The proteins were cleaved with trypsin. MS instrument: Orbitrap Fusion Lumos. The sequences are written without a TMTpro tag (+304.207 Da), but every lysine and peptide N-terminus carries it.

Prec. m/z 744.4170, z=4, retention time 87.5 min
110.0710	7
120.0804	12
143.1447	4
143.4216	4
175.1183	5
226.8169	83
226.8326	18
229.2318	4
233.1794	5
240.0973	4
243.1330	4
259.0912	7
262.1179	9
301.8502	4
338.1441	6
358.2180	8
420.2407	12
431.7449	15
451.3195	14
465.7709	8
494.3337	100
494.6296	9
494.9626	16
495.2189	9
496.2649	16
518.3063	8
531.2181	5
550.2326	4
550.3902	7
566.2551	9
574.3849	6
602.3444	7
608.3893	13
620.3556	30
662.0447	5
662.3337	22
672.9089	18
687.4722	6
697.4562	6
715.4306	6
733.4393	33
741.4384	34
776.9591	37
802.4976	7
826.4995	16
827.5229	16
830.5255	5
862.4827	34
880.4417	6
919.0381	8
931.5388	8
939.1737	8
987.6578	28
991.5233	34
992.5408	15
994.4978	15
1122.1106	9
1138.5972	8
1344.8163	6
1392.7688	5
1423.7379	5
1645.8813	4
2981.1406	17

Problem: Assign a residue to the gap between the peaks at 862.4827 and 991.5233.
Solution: The step is 129.0406; glutamate (E) has residue mass 129.0426 and matches it.

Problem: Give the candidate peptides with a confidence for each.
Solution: DVTIEEFNAVAHELDPIVAKR
Confidence: very strong, 99%

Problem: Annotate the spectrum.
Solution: {"y1": 175.1183, "y6": 987.6578, "y6(2+)": 494.3337, "y8(2+)": 608.3893, "y9": 1344.8163, "y9(2+)": 672.9089, "y10(2+)": 741.4384, "y10(3+)": 494.6296, "y11(2+)": 776.9591, "y11(3+)": 518.3063, "y12(2+)": 826.4995, "y14(2+)": 919.0381, "y15(3+)": 662.0447, "b1": 420.2407, "b3": 620.3556, "b4": 733.4393, "b5": 862.4827, "b6": 991.5233, "b7": 1138.5972, "b13(2+)": 880.4417, "b15(2+)": 994.4978, "b3-H2O": 602.3444, "b4-H2O": 715.4306, "internal-IE": 243.1330, "internal-EE": 259.0912, "internal-FN": 262.1179, "internal-AHE": 338.1441, "internal-HELD": 495.2189, "imm H": 110.0710, "imm F": 120.0804}

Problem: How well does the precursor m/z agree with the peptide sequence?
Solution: We calculate m/z 744.4178, so the error is -1.1 ppm.

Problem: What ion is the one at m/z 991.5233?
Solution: The ion at m/z 991.5233 is b6, corresponding to the first 6 residues (DVTIEE), charge 1+.

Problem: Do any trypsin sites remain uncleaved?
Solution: The enzyme failed to cut after K20, giving a count of 1.